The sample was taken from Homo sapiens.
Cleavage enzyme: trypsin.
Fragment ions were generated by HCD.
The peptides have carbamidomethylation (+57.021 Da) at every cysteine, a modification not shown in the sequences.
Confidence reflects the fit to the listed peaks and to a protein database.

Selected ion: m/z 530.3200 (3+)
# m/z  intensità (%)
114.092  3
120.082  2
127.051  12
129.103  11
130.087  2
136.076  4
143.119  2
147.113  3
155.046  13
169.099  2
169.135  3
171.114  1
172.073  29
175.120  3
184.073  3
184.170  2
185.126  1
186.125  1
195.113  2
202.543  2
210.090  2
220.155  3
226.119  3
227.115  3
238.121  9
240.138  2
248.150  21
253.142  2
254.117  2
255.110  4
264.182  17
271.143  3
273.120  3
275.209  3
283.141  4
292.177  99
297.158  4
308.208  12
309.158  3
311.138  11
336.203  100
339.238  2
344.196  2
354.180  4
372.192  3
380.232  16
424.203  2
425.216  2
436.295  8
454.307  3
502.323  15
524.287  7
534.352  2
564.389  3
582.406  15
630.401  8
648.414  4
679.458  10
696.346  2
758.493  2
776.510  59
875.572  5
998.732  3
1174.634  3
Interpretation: [+43.0058]-KEERKVPPPIPKK
How sure: 85%
Also possible: GSLLEDVVPPIKPPK (10%)
Another sequence also explains some of the peaks.
Modified residues: carbamylation on the N-terminus | Chemical formula: C72H125N21O19 | Backbone bonds with an ion: 6 of 12 | Taxon: Homo sapiens | Stretches of unproven order: K1-K5, P9-P11
Peak identities (first sequence): 147.113 -> y1, 275.209 -> y2, 582.406 -> y5, 679.458 -> y6, 776.510 -> y7, 875.572 -> y8, 129.103 -> y1-H2O, 130.087 -> y1-NH3, 283.141 -> b2-H2O